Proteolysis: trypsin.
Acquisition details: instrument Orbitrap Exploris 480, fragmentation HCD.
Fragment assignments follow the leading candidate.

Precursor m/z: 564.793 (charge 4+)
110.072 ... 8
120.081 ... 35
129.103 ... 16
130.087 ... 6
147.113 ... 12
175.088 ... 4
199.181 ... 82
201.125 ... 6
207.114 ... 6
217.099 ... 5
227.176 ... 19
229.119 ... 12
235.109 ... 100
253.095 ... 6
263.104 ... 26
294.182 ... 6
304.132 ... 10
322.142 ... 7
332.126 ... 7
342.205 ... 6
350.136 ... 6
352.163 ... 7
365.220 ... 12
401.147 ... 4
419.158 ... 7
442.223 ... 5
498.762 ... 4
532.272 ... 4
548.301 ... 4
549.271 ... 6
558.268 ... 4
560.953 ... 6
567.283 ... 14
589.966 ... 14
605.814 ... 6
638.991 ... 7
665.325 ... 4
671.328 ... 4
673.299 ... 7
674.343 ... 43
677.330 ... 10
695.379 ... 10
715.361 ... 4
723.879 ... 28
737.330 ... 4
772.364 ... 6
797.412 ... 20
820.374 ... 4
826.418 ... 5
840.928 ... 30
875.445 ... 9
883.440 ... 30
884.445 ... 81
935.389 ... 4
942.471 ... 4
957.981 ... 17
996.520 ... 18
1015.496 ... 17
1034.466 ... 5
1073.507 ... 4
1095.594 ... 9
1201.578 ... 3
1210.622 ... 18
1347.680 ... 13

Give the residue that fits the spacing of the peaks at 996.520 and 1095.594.
Delta = 99.074; match: valine (V) (residue mass 99.068).

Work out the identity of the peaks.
{"147.113": "y1", "294.182": "y2", "365.220": "y3", "567.283": "y5", "695.379": "y6", "826.418": "y7", "883.440": "y8", "442.223": "y8²⁺", "996.520": "y9", "498.762": "y9²⁺", "1095.594": "y10", "548.301": "y10²⁺", "1210.622": "y11", "605.814": "y11²⁺", "1347.680": "y12", "674.343": "y12²⁺", "723.879": "y13²⁺", "797.412": "y14²⁺", "840.928": "y15²⁺", "560.953": "y15³⁺", "884.445": "y16²⁺", "589.966": "y16³⁺", "957.981": "y17²⁺", "638.991": "y17³⁺", "1015.496": "y18²⁺", "677.330": "y18³⁺", "227.176": "b2", "342.205": "b3", "129.103": "y1-H2O", "130.087": "y1-NH3", "549.271": "y5-H2O", "715.361": "y13-NH3²⁺", "875.445": "y16-H2O²⁺", "199.181": "a2", "201.125": "internal-ID-CO", "207.114": "internal-FS-CO", "217.099": "internal-FS-H2O", "229.119": "internal-ID", "235.109": "internal-FS", "253.095": "internal-HD", "263.104": "internal-DF", "304.132": "internal-FSS-H2O", "322.142": "internal-FSS", "332.126": "internal-DFS-H2O", "350.136": "internal-DFS", "352.163": "internal-VHD", "110.072": "imm(H)", "120.081": "imm(F)"}

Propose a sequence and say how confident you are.
  IIDFSSFVHDVLGMKSDAFK | 99%

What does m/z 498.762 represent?
The ion y9²⁺ accounts for m/z 498.762: the last 9 residues (LGMKSDAFK), charge 2+.